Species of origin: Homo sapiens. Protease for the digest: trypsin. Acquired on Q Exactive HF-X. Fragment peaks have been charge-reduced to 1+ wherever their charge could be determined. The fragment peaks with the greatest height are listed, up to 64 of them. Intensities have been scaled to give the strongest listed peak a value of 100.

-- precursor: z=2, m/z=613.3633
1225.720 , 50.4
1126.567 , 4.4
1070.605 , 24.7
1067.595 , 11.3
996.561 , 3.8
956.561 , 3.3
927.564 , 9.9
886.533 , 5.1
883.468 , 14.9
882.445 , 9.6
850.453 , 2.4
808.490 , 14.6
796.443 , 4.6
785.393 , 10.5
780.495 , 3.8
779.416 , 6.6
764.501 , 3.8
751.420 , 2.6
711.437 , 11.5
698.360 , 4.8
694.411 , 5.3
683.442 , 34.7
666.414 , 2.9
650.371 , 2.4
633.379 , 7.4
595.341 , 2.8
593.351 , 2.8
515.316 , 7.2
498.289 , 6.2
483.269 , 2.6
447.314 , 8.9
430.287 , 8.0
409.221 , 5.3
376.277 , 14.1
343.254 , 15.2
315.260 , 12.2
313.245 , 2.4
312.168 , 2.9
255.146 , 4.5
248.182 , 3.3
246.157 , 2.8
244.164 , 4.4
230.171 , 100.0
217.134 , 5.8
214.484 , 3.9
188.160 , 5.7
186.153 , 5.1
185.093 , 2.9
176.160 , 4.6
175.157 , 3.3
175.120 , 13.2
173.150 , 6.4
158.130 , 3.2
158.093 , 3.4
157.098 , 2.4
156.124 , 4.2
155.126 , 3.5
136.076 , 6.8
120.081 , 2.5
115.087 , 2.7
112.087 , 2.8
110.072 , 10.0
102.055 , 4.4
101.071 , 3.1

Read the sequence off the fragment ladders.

In neutral form, the 2+ precursor at m/z 613.3633 has a mass of 1224.712 Da.

y ions: C-terminus first, starting mass water plus a proton (19.018):
y1 376.277: +357.259 = K(+229.16)
y2 447.314: +71.037 = A
y ion 633.379: +186.065 = maybe W, or A + D, or E + G; order not shown
y ion 796.443: +163.064 = Y
y ion 883.468: +87.025 = S
What is left from the last y ion to MH+: 342.25 = L/I with the terminal +229.16

b ladder, starting at 1.007 for a proton, read from the N-terminus:
b1 343.254: +342.247 = L/I with the terminal +229.16
b2 430.287: +87.033 = S
b3 593.351: +163.064 = Y
b4 650.371: +57.020 = G
b5 779.416: +129.045 = E
b6 850.453: +71.037 = A
(MH+ - H2O) less the final b ion: 357.26 = K(+229.16)

Calculated mass 1224.712 Da; matched peptide (+229.16)-LSYGEAK(+229.16). Telling L from I takes more than these masses.

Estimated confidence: secure, 99%
Fragment annotation: y1 376.277, y2 447.314, y4 633.379, y5 796.443, y6 883.468, b1 343.254, b2 430.287, b3 593.351, b4 650.371, b5 779.416, b6 850.453, a1 315.260, a5 751.420, precursor 1225.720, immonium E 102.055, immonium Y 136.076, cleaved tag 230.171